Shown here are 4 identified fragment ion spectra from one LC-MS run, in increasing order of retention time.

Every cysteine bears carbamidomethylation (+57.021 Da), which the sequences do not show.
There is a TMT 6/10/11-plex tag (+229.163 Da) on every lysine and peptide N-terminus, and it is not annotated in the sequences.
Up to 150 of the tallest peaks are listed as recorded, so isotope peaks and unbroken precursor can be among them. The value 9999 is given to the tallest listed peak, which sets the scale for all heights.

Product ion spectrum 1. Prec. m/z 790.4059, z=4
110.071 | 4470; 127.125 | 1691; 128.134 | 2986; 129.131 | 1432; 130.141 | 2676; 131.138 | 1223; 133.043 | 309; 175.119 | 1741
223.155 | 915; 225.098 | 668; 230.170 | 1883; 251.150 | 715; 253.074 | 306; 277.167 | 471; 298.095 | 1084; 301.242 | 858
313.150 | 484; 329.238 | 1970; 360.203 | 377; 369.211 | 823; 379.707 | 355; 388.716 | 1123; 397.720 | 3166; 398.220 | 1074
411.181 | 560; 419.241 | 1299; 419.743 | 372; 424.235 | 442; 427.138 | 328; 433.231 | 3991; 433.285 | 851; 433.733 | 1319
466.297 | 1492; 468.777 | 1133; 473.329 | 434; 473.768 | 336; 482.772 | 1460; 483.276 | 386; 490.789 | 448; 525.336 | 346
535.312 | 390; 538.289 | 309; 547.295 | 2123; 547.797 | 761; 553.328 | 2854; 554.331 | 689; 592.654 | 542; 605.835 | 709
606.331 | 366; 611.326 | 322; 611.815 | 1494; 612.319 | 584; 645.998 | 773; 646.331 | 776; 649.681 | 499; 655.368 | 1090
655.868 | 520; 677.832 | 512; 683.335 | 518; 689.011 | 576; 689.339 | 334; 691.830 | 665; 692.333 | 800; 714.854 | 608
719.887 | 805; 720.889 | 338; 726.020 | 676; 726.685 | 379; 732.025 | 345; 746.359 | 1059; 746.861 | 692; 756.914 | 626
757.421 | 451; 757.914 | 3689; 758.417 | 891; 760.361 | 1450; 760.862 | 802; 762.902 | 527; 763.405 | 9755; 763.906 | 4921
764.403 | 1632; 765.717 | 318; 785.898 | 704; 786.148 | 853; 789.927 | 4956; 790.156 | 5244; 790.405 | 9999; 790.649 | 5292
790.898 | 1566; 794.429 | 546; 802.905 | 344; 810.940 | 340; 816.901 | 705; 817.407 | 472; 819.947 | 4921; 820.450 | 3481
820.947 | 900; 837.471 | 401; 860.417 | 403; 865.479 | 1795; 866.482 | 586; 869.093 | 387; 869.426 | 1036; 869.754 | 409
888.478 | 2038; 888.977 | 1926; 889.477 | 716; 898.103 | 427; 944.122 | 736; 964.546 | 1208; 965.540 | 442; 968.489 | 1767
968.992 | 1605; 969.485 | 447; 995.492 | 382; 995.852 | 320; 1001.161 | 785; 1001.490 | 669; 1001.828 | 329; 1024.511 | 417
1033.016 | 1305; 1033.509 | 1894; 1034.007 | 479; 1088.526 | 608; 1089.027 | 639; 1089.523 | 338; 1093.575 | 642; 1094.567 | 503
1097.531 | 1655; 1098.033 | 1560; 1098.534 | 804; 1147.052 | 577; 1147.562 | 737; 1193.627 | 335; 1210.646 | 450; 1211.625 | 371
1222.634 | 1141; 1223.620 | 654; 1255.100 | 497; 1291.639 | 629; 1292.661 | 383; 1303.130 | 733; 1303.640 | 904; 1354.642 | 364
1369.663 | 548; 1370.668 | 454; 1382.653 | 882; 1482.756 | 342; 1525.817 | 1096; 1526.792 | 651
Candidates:
  VHSPSGAVEECHISEVTEDKYAVR at M+1 - firm
Fragment matches: 110.071 = imm. H, 127.125 = reporter, 128.134 = reporter, 129.131 = reporter, 130.141 = reporter, 131.138 = reporter, 133.043 = imm. C(cam), 175.119 = y1, 223.155 = HI-CO internal, 225.098 = HS internal, 230.170 = whole tag, 251.150 = HI internal, 277.167 = b3 2+, 298.095 = CH internal, 301.242 = a1, 313.150 = PSGA internal, 329.238 = b1, 360.203 = b5-H2O 2+, 369.211 = b5 2+, 388.716 = b6-H2O 2+, 397.720 = b6 2+, 398.220 = b6 2+ isotope, 411.181 = CHI internal, 424.235 = b7-H2O 2+, 427.138 = ECH internal, 466.297 = b2, 473.768 = b8-H2O 2+, 482.772 = b8 2+, 483.276 = b8 2+ isotope, 490.789 = y6 2+, 525.336 = a3, 535.312 = b3-H2O, 538.289 = b9-H2O 2+, 547.295 = b9 2+, 547.797 = b9 2+ isotope, 553.328 = b3, 554.331 = b3 isotope, 592.654 = y13 3+, 605.835 = y8 2+, 606.331 = y8 2+ isotope, 611.815 = b10 2+, 612.319 = b10 2+ isotope, 645.998 = y14 3+, 646.331 = y14 3+ isotope, 655.368 = y9 2+, 655.868 = y9 2+ isotope, 689.011 = y15 3+, 691.830 = b11 2+, 692.333 = b11 2+ isotope, 719.887 = y10 2+, 732.025 = y16 3+, 760.361 = b12 2+, 760.862 = b12 2+ isotope, 763.405 = y11 2+, 763.906 = y11 2+ isotope, 764.403 = y11 2+ 2nd isotope, 785.898 = parent-NH3 4+, 786.148 = parent-NH3 4+ isotope, 790.156 = parent 4+, 790.405 = parent 4+ isotope, 790.649 = parent 4+ 2nd isotope, 790.898 = parent 4+ 3rd isotope, 794.429 = b6, 810.940 = y12-H2O 2+, 816.901 = b13 2+, 817.407 = b13 2+ isotope, 819.947 = y12 2+, 820.450 = y12 2+ isotope, 820.947 = y12 2+ 2nd isotope, 837.471 = a7, 860.417 = b14 2+, 865.479 = b7, 866.482 = b7 isotope, 869.093 = y21 3+, 869.426 = y21 3+ isotope, 869.754 = y21 3+ 2nd isotope, 888.478 = y13 2+, 888.977 = y13 2+ isotope, 889.477 = y13 2+ 2nd isotope, 898.103 = y22 3+, 964.546 = b8, 968.489 = y14 2+, 968.992 = y14 2+ isotope, 969.485 = y14 2+ 2nd isotope, 1033.016 = y15 2+, 1033.509 = y15 2+ isotope, 1034.007 = y15 2+ 2nd isotope, 1088.526 = y16-H2O 2+, 1089.027 = y16-H2O 2+ isotope, 1089.523 = y16-H2O 2+ 2nd isotope, 1093.575 = b9, 1097.531 = y16 2+, 1098.033 = y16 2+ isotope, 1098.534 = y16 2+ 2nd isotope, 1193.627 = y8-NH3, 1222.634 = b10, 1303.130 = y21 2+, 1303.640 = y21 2+ isotope, 1382.653 = b11, 1525.817 = y11

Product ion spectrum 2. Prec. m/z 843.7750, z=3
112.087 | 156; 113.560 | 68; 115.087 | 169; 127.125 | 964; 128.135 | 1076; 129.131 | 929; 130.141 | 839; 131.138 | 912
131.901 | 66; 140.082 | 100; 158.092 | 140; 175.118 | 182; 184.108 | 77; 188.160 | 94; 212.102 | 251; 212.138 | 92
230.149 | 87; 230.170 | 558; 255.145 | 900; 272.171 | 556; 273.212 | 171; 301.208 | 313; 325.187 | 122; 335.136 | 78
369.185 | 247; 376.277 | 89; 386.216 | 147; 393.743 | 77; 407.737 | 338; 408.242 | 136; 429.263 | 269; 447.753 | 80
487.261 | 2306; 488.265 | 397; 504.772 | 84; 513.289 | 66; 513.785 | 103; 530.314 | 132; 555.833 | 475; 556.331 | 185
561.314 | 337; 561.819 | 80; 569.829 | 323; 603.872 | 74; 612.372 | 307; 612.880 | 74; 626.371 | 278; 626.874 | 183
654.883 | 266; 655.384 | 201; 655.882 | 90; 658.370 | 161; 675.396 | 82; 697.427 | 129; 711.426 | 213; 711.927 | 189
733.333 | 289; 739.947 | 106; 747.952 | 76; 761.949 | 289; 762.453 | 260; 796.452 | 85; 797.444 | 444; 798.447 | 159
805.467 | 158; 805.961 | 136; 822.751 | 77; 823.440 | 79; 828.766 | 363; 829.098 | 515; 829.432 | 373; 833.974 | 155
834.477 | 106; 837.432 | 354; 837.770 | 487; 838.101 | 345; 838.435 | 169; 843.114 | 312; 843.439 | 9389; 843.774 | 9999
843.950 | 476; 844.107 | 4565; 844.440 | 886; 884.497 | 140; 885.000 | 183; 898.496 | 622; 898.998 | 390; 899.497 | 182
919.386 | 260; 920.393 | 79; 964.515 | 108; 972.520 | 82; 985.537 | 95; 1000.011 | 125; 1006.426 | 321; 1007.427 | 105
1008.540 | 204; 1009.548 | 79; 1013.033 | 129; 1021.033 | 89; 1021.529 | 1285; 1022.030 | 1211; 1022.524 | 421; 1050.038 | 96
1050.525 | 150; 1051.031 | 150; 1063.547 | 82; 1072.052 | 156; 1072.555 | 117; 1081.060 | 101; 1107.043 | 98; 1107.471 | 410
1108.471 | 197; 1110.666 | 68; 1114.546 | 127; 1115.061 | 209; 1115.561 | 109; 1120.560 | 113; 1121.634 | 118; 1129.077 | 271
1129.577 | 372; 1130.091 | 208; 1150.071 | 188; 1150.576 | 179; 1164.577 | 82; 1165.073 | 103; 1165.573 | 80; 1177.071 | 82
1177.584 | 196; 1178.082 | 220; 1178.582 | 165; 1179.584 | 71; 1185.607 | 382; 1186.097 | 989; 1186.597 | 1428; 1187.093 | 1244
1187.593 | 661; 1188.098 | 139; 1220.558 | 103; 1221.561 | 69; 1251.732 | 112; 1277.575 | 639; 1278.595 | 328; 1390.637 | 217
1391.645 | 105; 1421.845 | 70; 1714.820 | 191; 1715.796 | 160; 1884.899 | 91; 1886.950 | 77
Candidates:
  AQTQRPNLIGLTSGEMDTNPR at M+1 - firm
Fragment matches: 112.087 = imm. R-NH3, 127.125 = reporter, 128.135 = reporter, 129.131 = reporter, 130.141 = reporter, 131.138 = reporter, 158.092 = y1-NH3, 175.118 = y1, 184.108 = PN-CO internal, 212.102 = PN internal, 230.170 = whole tag, 255.145 = y2-NH3, 272.171 = y2, 273.212 = a1, 301.208 = b1, 325.187 = PNL internal, 369.185 = y3-NH3, 386.216 = y3, 407.737 = b5 2+, 408.242 = b5 2+ isotope, 429.263 = b2, 447.753 = b6-NH3 2+, 487.261 = y4, 488.265 = y4 isotope, 504.772 = b7-NH3 2+, 513.289 = b7 2+, 530.314 = b3, 561.314 = b8-NH3 2+, 561.819 = b8-NH3 2+ isotope, 569.829 = b8 2+, 626.371 = b9 2+, 626.874 = b9 2+ isotope, 654.883 = b10 2+, 655.384 = b10 2+ isotope, 655.882 = b10 2+ 2nd isotope, 658.370 = b4, 711.426 = b11 2+, 711.927 = b11 2+ isotope, 733.333 = y6, 761.949 = b12 2+, 762.453 = b12 2+ isotope, 796.452 = b5-H2O, 797.444 = b5-NH3, 798.447 = b5-NH3 isotope, 805.467 = b13 2+, 833.974 = b14 2+, 834.477 = b14 2+ isotope, 837.432 = parent-H2O 3+, 837.770 = parent-H2O 3+ isotope, 838.101 = parent-H2O 3+ 2nd isotope, 838.435 = parent-H2O 3+ 3rd isotope, 843.439 = parent 3+, 843.774 = parent 3+ isotope, 844.107 = parent 3+ 2nd isotope, 844.440 = parent 3+ 3rd isotope, 898.496 = b15 2+, 898.998 = b15 2+ isotope, 899.497 = b15 2+ 2nd isotope, 919.386 = y8, 920.393 = y8 isotope, 1000.011 = y18 2+, 1006.426 = y9, 1007.427 = y9 isotope, 1008.540 = b7-NH3, 1009.548 = b7-NH3 isotope, 1013.033 = b17-NH3 2+, 1021.529 = b17 2+, 1022.030 = b17 2+ isotope, 1022.524 = b17 2+ 2nd isotope, 1050.525 = y19 2+, 1051.031 = y19 2+ isotope, 1063.547 = b18-NH3 2+, 1072.052 = b18 2+, 1072.555 = b18 2+ isotope, 1107.471 = y10, 1108.471 = y10 isotope, 1114.546 = y20 2+, 1120.560 = b19-NH3 2+, 1121.634 = b8-NH3, 1129.077 = b19 2+, 1129.577 = b19 2+ isotope, 1177.584 = b20 2+, 1178.082 = b20 2+ isotope, 1178.582 = b20 2+ 2nd isotope, 1220.558 = y11, 1221.561 = y11 isotope, 1251.732 = b9, 1277.575 = y12, 1421.845 = b11, 1714.820 = y16

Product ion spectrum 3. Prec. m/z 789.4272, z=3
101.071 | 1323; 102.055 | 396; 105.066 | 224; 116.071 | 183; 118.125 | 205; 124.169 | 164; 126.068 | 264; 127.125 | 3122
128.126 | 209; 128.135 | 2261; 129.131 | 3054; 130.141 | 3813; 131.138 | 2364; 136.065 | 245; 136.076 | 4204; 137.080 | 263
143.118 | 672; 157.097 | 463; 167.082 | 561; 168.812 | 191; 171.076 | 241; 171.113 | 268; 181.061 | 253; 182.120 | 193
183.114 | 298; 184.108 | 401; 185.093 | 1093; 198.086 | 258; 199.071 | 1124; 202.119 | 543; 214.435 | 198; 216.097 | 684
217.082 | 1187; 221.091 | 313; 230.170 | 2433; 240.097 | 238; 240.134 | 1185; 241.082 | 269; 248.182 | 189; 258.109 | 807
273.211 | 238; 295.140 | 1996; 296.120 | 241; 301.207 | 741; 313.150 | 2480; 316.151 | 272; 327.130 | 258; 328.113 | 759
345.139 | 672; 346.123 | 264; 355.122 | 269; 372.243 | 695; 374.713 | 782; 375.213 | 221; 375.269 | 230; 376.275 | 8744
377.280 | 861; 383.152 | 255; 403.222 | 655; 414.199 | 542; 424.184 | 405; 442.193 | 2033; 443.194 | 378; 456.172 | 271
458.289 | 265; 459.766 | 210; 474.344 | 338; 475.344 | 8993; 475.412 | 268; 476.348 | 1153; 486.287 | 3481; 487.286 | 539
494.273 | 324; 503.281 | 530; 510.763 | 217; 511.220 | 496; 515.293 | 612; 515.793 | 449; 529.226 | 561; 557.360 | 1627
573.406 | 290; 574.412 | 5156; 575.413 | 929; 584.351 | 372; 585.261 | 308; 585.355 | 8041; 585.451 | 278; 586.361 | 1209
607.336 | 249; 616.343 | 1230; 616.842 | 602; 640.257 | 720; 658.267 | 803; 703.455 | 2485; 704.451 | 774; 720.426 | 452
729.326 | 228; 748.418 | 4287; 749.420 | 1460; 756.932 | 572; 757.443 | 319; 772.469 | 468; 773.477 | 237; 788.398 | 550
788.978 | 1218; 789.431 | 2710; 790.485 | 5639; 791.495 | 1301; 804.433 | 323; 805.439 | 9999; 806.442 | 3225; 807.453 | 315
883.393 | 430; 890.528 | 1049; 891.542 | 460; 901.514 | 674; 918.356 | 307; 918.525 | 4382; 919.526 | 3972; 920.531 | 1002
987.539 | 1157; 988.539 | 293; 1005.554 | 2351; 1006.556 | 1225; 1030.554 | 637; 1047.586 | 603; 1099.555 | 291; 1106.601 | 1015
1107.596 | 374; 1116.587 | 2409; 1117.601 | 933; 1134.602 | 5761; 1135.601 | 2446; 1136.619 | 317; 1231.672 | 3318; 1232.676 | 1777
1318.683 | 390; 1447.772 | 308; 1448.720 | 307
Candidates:
  AANVYGISEPSQESEVVK at M+1 - firm
Fragment matches: 101.071 = imm. Q, 102.055 = imm. E, 127.125 = reporter, 128.126 = reporter, 128.135 = reporter, 129.131 = reporter, 130.141 = reporter, 131.138 = reporter, 136.076 = imm. Y, 137.080 = imm. Y isotope, 143.118 = GI-CO internal, 157.097 = PS-CO internal, 167.082 = PS-H2O internal, 171.113 = GI internal, 185.093 = PS internal, 198.086 = SQ-H2O internal, 199.071 = SE-H2O internal, 216.097 = SQ internal, 217.082 = SE internal, 221.091 = YG internal, 230.170 = whole tag, 240.097 = QE-H2O internal, 258.109 = QE internal, 273.211 = a1, 295.140 = PSQ-H2O internal, 301.207 = b1, 313.150 = PSQ internal, 316.151 = SEV internal, 327.130 = SQE-H2O internal, 328.113 = ESE-H2O internal, 345.139 = SQE internal, 346.123 = ESE internal, 372.243 = b2, 376.275 = y1, 377.280 = y1 isotope, 442.193 = EPSQ internal, 443.194 = EPSQ internal isotope, 458.289 = a3, 475.344 = y2, 476.348 = y2 isotope, 486.287 = b3, 515.293 = y7-H2O 2+, 515.793 = y7-H2O 2+ isotope, 529.226 = PSQES internal, 557.360 = a4, 574.412 = y3, 575.413 = y3 isotope, 585.355 = b4, 586.361 = b4 isotope, 607.336 = y9-H2O 2+, 616.343 = y9 2+, 616.842 = y9 2+ isotope, 658.267 = PSQESE internal, 703.455 = y4, 720.426 = a5, 748.418 = b5, 749.420 = b5 isotope, 772.469 = y5-H2O, 773.477 = y5-H2O isotope, 805.439 = b6, 806.442 = b6 isotope, 807.453 = b6 2nd isotope, 890.528 = a7, 918.525 = b7, 919.526 = b7 isotope, 920.531 = b7 2nd isotope, 987.539 = b8-H2O, 988.539 = b8-H2O isotope, 1005.554 = b8, 1006.556 = b8 isotope, 1030.554 = y7-NH3, 1047.586 = y7, 1106.601 = a9, 1107.596 = a9 isotope, 1116.587 = b9-H2O, 1134.602 = b9, 1135.601 = b9 isotope, 1318.683 = b11

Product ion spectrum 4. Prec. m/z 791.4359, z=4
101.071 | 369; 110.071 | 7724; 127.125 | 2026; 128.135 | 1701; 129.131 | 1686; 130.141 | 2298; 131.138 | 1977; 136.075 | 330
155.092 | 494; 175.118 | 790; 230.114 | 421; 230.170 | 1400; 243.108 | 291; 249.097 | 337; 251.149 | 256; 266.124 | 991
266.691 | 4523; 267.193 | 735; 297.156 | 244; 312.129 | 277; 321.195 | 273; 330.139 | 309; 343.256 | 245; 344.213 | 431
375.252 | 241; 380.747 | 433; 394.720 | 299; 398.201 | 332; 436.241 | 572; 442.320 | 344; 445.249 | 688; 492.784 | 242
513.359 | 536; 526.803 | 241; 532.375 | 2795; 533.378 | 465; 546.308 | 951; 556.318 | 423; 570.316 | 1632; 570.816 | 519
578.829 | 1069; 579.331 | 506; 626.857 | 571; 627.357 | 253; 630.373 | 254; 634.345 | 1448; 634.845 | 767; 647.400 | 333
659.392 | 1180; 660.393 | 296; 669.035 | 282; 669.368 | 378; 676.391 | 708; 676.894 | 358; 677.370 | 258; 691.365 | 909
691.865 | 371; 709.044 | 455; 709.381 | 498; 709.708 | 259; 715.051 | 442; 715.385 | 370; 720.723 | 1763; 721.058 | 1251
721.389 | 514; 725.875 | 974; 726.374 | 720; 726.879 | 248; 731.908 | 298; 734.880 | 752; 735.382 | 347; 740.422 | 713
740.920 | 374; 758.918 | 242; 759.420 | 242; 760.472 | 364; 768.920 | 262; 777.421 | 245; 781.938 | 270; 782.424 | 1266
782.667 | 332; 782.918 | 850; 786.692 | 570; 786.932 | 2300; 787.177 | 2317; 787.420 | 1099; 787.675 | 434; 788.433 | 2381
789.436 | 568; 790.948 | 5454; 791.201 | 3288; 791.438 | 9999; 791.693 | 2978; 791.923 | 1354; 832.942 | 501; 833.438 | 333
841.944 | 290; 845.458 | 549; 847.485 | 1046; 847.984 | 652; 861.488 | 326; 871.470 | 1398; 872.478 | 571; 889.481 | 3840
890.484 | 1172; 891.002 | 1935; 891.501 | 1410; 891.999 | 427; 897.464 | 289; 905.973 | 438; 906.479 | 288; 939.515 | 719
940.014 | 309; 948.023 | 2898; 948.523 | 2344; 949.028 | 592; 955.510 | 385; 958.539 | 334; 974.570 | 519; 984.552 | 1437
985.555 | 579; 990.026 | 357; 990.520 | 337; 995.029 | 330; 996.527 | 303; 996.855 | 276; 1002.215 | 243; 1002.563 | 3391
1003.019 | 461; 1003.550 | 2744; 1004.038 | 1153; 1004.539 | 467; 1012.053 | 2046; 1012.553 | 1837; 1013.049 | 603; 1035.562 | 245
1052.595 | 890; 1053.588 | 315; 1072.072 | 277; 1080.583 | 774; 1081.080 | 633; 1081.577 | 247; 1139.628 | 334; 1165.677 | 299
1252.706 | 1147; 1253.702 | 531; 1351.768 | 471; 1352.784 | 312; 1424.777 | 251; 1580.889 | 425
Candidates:
  NTTLETLHQNSITQVSIYEIDKR at M+1 - firm
Fragment matches: 101.071 = imm. Q, 110.071 = imm. H, 127.125 = reporter, 128.135 = reporter, 129.131 = reporter, 130.141 = reporter, 131.138 = reporter, 136.075 = imm. Y, 175.118 = y1, 230.114 = TQ internal, 230.170 = whole tag, 243.108 = QN internal, 251.149 = LH internal, 266.124 = HQ internal, 266.691 = y2 2+, 267.193 = y2 2+ isotope, 312.129 = QNS-H2O internal, 330.139 = QNS internal, 344.213 = b1, 380.747 = y4 2+, 526.803 = y6 2+, 532.375 = y2, 533.378 = y2 isotope, 546.308 = b3, 570.316 = b8 2+, 570.816 = b8 2+ isotope, 626.857 = y8 2+, 627.357 = y8 2+ isotope, 630.373 = y3-NH3, 634.345 = b9 2+, 634.845 = b9 2+ isotope, 647.400 = y3, 659.392 = b4, 660.393 = b4 isotope, 676.391 = y9 2+, 676.894 = y9 2+ isotope, 691.365 = b10 2+, 691.865 = b10 2+ isotope, 720.723 = y16 3+, 721.058 = y16 3+ isotope, 721.389 = y16 3+ 2nd isotope, 725.875 = b11-H2O 2+, 726.374 = b11-H2O 2+ isotope, 726.879 = b11-H2O 2+ 2nd isotope, 731.908 = y10-NH3 2+, 734.880 = b11 2+, 735.382 = b11 2+ isotope, 740.422 = y10 2+, 740.920 = y10 2+ isotope, 781.938 = y11-H2O 2+, 782.424 = b12-H2O 2+, 782.918 = b12-H2O 2+ isotope, 786.932 = parent-NH3 4+, 787.177 = parent-NH3 4+ isotope, 788.433 = b5, 789.436 = b5 isotope, 832.942 = b13-H2O 2+, 833.438 = b13-H2O 2+ isotope, 841.944 = b13 2+, 847.485 = y12 2+, 847.984 = y12 2+ isotope, 861.488 = a6, 871.470 = b6-H2O, 872.478 = b6-H2O isotope, 889.481 = b6, 890.484 = b6 isotope, 891.002 = y13 2+, 891.501 = y13 2+ isotope, 891.999 = y13 2+ 2nd isotope, 897.464 = b14-NH3 2+, 905.973 = b14 2+, 906.479 = b14 2+ isotope, 939.515 = y14-NH3 2+, 940.014 = y14-NH3 2+ isotope, 948.023 = y14 2+, 948.523 = y14 2+ isotope, 949.028 = y14 2+ 2nd isotope, 955.510 = b15 2+, 974.570 = a7, 984.552 = b7-H2O, 985.555 = b7-H2O isotope, 990.026 = b16-H2O 2+, 990.520 = b16-H2O 2+ isotope, 1002.563 = b7, 1012.053 = y15 2+, 1012.553 = y15 2+ isotope, 1013.049 = y15 2+ 2nd isotope, 1035.562 = y6-NH3, 1052.595 = y6, 1072.072 = y16-NH3 2+, 1080.583 = y16 2+, 1081.080 = y16 2+ isotope, 1081.577 = y16 2+ 2nd isotope, 1139.628 = b8, 1165.677 = y7, 1252.706 = y8, 1253.702 = y8 isotope, 1351.768 = y9, 1580.889 = y11

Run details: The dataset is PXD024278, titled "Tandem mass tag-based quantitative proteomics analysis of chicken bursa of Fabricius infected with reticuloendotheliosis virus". The biological source of the sample is Gallus gallus. The proteins underwent trypsin digestion. Mass spectrometer Q Exactive Plus, fragmentation HCD.